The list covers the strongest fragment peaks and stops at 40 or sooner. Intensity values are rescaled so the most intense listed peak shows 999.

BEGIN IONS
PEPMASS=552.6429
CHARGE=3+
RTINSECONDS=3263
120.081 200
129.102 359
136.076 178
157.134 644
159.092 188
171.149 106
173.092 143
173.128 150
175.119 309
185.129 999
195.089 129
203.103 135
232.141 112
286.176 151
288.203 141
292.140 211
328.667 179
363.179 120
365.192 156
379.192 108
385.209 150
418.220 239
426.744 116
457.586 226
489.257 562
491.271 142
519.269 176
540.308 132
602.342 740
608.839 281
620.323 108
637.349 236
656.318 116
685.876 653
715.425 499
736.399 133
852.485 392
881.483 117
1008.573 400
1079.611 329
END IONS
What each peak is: y_1 175.12, y_2 232.14, y_3 418.22, y_4 489.26, y_5 602.34, y_6 715.43, y_7 852.49, y_7++ 426.74, y_9 1008.57, y_10 1079.61, y_10++ 540.31, y_11++ 608.84, y_12++ 637.35, y_13++ 685.88, y_13+++ 457.59, y_14++ 736.40, y_14+++ 491.27, b_2 185.13, b_3 286.18, a_2 157.13, internal AT 173.09, internal GH 195.09, internal PGH 292.14, internal PGHA 363.18, internal HAGV 365.19, internal PGHAGV 519.27, W immonium 159.09
Potential peptides: {"LATPGHAGVHLLAWGR": "99%"}
PTMs: none
Elemental formula: C76H118N24O18
Calculated mass: 1654.9056 Da
Error: +0.8 ppm
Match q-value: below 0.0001
Protein: N-succinylarginine dihydrolase (astB, Q1DDF6)
Taxon: Myxococcus xanthus
Measured neutral mass: 1654.907 Da

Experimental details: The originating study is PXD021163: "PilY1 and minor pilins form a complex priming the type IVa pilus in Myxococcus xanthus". Species sampled: Myxococcus xanthus DK 1622. The sample: strain: DK1622 derivative. Cleavage enzyme: trypsin. The mass spectrometer was Q Exactive.